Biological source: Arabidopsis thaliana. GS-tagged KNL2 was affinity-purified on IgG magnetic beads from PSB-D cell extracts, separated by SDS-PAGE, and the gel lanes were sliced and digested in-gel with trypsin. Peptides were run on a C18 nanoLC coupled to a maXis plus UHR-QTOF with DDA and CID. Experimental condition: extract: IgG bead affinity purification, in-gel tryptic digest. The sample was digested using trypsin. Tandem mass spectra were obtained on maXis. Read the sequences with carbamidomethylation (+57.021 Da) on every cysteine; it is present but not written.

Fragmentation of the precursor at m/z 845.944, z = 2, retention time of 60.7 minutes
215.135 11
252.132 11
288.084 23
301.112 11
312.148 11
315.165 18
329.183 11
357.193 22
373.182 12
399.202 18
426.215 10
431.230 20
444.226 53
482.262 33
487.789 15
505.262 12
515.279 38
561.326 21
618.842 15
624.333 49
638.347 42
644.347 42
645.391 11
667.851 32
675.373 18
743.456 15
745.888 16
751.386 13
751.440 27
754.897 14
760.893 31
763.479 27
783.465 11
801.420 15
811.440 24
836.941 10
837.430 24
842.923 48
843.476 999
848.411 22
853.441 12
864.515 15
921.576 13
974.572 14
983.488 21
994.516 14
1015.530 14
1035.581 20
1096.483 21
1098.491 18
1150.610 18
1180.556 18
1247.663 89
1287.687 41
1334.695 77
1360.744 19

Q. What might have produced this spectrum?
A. VAWSPDGNLLGVSFTK
Probability: 0.99

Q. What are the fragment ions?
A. y4 = 482.262, y6 = 638.347, y7 = 751.440, y8 = 864.515, y10 = 1035.581, y11 = 1150.610, y12 = 1247.663, y12 2+ = 624.333, y13 = 1334.695, y13 2+ = 667.851, y14 2+ = 760.893, b3 = 357.193, b4 = 444.226, b4-H2O = 426.215, p-H2O 2+ = 836.941, p-NH3 2+ = 837.430

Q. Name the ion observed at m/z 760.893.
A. At m/z 760.893: y14 2+, corresponding to the last 14 residues (WSPDGNLLGVSFTK), charge 2+.